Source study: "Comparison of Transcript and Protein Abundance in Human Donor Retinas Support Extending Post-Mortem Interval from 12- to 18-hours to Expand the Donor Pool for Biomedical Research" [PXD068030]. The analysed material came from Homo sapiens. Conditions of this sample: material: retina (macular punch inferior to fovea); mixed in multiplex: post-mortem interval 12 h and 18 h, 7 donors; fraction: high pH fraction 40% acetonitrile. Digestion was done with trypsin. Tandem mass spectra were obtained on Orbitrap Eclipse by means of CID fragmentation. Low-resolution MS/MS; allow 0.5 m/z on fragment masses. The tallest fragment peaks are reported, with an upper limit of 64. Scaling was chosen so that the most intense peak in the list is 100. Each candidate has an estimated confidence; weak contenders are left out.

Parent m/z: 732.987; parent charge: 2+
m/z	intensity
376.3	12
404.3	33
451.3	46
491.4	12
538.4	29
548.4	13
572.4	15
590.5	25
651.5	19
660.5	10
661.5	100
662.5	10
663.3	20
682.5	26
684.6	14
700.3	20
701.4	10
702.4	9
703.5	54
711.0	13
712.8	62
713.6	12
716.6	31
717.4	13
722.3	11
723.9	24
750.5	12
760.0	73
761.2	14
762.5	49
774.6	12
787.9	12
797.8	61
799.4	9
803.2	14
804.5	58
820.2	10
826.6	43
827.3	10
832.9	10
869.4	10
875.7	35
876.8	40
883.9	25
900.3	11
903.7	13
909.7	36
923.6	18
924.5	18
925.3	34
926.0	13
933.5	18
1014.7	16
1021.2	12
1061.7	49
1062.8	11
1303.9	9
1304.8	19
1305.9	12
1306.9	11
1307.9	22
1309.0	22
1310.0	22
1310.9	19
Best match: [+304.2071]-VSVLTPLK[+304.2071] (almost certain, 99%)
Modified residues: a TMTpro tag on the N-terminus and a TMTpro tag on K8; Molecular formula: C56[13C]14H123N11[15N]4O17; Intensity explained: 36%; Backbone bonds with an ion: 6 of 7; Protein: Transmembrane protein 47 (TMEM47, Q9BQJ4); Protein positions: 13-20; Species: Homo sapiens; Measured neutral mass: 1463.959 Da; Stretches of unproven order: P6-L7
Ion assignments: 376.3 (a1), 404.3 (b1), 451.3 (y1), 491.4 (b2), 572.4 (b3-H2O), 590.5 (b3), 661.5 (y3), 662.5 (y3 isotope), 703.5 (b4), 723.9 (p-H2O++), 762.5 (y4), 804.5 (b5), 875.7 (y5), 1014.7 (b7), 1061.7 (y7), 1062.8 (y7 isotope)